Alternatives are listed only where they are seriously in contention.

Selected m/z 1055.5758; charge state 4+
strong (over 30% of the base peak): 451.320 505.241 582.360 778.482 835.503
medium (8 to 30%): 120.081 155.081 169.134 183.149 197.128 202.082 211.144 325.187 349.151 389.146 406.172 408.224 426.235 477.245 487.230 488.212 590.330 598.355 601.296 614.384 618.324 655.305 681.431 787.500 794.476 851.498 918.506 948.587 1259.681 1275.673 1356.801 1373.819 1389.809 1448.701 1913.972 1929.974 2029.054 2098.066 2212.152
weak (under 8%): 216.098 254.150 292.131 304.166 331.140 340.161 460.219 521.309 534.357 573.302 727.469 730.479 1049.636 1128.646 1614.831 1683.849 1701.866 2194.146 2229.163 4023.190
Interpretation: NSFGVIPSTPLAIHTPLM[+15.9949]PNQSIDVSLPLNTLGPVMK[+304.2071] 60%; NSFGVIPSTPLAIHTP[+15.9949]LMPNQSIDVSLPLNTLGPVMK[+304.2071] 5%; NSFGVIPSTPLAIHTPLMP[+15.9949]NQSIDVSLPLNTLGPVMK[+304.2071] 5%; NSFGVIP[+15.9949]STPLAIHTPLMPNQSIDVSLPLNTLGPVMK[+304.2071] 5%; something else 25%
These differ only in where the modification sits.
Peak assignments (first sequence):
imm(F)	120.081
int. GP	155.081
int. PV-CO	169.134
int. IP-CO	183.149
int. PV	197.128
b2	202.082
int. IP	211.144
int. QS	216.098
int. GPV	254.150
int. SFG	292.131
int. FGV	304.166
int. PLN	325.187
b3-H2O	331.140
int. PNQ	340.161
b3	349.151
b4-NH3	389.146
b4	406.172
int. PLNT	426.235
y1	451.320
a5	477.245
b5-H2O	487.230
b5-NH3	488.212
b5	505.241
y2	582.360
a6	590.330
b6-NH3	601.296
b6	618.324
int. PNQSID	655.305
y3	681.431
y4	778.482
y5	835.503
y6	948.587
y7	1049.636
y10-NH3	1356.801
y10	1373.819

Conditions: The sample material stems from Rattus norvegicus. Conditions of this sample: material: hippocampus; time: young adult (8 weeks old at start); tmt mix: ethanol gavage and water gavage rats; fraction: 15. Enzyme: trypsin. The mass spectrometer used for acquisition was Q Exactive HF.